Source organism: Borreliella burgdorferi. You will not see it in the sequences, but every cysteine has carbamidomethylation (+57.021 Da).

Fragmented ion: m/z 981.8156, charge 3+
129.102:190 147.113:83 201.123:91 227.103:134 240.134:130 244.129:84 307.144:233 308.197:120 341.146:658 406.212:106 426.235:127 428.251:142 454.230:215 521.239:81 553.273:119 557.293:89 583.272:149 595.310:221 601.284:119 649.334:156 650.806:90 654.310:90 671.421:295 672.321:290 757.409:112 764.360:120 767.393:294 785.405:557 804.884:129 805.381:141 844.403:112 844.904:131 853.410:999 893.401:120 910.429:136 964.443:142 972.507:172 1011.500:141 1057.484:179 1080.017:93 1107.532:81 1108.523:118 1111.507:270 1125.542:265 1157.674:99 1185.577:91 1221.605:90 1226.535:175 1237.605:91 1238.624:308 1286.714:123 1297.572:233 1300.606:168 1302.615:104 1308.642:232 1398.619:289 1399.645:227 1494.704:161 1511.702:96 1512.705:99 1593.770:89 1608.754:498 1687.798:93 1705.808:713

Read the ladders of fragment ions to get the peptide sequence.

The precursor at m/z 981.8156, charge 3+, has a neutral mass of 2942.425 Da.

y-ion series, C-terminus onward, starting at 19.018 (water plus a proton):
y1 147.113: +128.095 = K
y2 307.144: +160.031 = C(+57.02)
y3 406.212: +99.068 = V
y4 521.239: +115.027 = D
y5 649.334: +128.095 = K
y6 764.360: +115.026 = D
y7 893.401: +129.041 = E
y8 964.443: +71.042 = A
y9 1111.507: +147.064 = F
y10 1226.535: +115.028 = D
y11 1297.572: +71.037 = A
y12 1398.619: +101.047 = T
y13 1511.702: +113.083 = L/I
y14 1608.754: +97.052 = P
y15 1705.808: +97.054 = P
From the final y ion to the full peptide (MH+): 1237.62 = a gap, not read here

The b ladder begins at 1.007 (a proton) and is read from the N-terminus:
b(n) 601.284: +600.277 = a gap, not read here
b(n) 672.321: +71.037 = A
b(n) 785.405: +113.084 = L/I
b(n) 1011.500: +226.095 = a gap consistent with E + P
b(n) 1125.542: +114.042 = N
b(n) 1238.624: +113.082 = L/I

Reading, N- to C-terminus: <gap 600.277>AL<gap 226.095>NLPPLTADFAEDKDVCK (unresolved stretches are given as masses). Mass does not tell L from I, so L stands for either.

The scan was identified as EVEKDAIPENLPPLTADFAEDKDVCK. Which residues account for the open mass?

600.277: EVEKD, 600.276 by calculation
226.095: PE, 226.095 by calculation
Peptide mass: 2942.422 Da (calculated).

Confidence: confident
Identified fragments: 129.102: y1-H2O+, 147.113: y1+, 201.123: a2+, 227.103: PE internal, 244.129: KD internal, 307.144: y2+, 308.197: LPP internal, 341.146: PEN internal, 406.212: y3+, 428.251: KDAI internal, 454.230: IPEN internal, 521.239: y4+, 583.272: b5-H2O+, 595.310: PPLTAD internal, 601.284: b5+, 649.334: y5+, 654.310: b6-H2O+, 672.321: b6+, 757.409: a7+, 764.360: y6+, 767.393: b7-H2O+, 785.405: b7+, 804.884: y14++, 805.381: y14++ isotope, 844.403: y15-H2O++, 844.904: y15-H2O++ isotope, 853.410: y15++, 893.401: y7+, 964.443: y8+, 1011.500: b9+, 1080.017: y19++, 1107.532: b10-H2O+, 1108.523: b10-NH3+, 1111.507: y9+, 1125.542: b10+, 1221.605: b11-NH3+, 1226.535: y10+, 1238.624: b11+, 1297.572: y11+, 1398.619: y12+, 1399.645: y12+ isotope, 1511.702: y13+, 1512.705: y13+ isotope, 1608.754: y14+, 1687.798: y15-H2O+, 1705.808: y15+